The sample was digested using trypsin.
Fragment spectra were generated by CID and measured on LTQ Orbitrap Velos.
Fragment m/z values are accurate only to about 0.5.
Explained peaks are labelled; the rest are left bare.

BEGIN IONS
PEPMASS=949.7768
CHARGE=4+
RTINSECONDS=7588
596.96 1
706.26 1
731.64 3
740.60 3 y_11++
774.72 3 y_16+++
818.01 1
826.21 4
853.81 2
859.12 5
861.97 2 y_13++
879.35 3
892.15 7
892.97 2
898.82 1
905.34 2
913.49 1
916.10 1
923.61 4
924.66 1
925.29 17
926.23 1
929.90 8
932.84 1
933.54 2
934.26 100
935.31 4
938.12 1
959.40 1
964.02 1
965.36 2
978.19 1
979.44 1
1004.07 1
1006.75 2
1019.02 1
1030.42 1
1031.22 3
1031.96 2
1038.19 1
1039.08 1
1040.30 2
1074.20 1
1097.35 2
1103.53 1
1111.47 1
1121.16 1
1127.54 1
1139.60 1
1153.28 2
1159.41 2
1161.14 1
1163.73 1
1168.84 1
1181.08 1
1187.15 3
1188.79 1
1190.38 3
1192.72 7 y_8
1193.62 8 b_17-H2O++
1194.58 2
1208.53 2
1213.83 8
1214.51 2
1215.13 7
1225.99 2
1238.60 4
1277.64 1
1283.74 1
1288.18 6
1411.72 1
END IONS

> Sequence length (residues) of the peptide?
Its length is 27 residues.

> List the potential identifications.
[TMT6plex]-SM[Oxidation]LEAQQEALEELK[TMT6plex]LESAELYAEAIK[TMT6plex]R
Conf.: 99%

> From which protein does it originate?
Large ribosomal subunit protein mL40 (Mrpl40, Q9Z2Q5), residues 138 to 164.